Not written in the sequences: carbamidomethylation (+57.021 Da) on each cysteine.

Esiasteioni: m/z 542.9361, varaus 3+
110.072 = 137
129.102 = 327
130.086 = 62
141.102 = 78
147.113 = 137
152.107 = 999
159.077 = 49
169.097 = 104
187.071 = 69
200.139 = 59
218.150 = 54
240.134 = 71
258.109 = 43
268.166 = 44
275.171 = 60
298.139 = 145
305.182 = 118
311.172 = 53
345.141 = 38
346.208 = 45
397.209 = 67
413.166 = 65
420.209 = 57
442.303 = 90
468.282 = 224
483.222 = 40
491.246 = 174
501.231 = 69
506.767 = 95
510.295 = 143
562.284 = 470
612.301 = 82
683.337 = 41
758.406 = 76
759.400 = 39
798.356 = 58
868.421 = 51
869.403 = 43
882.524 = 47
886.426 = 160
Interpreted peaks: y1 = 147.113; y2 = 218.150; y3 = 305.182; y4 = 420.209; y5 = 491.246; y6 = 562.284; y7 = 758.406; b2 = 187.071; b3 = 258.109; b6 = 612.301; b7 = 683.337; b9 = 869.403; y1-H2O = 129.102; y1-NH3 = 130.086; y2-H2O = 200.139; b6-NH3^2 = 298.139; a2 = 159.077; internal-AADS = 345.141; internal-PEAD = 413.166
First choice: ADAKPEADAK[Crotonyl]AADSAK
Match confidence: 0.99
Modifications: crotonylation on K10
Formula: C68H111N19O27
Monoisotopic mass: 1625.7897 Da
Mass error: -2.0 ppm
Organism: Escherichia coli
Residues whose order the peaks leave open: A1-D2, K4-E6, D8-A9

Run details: Sample species: Escherichia coli. Sample details: material: whole-cell protein; genotype: wild type; extract: crotonyl-lysine peptide enrichment. Peptides were generated by digestion with trypsin. The instrument was Q Exactive, and the fragmentation method was HCD.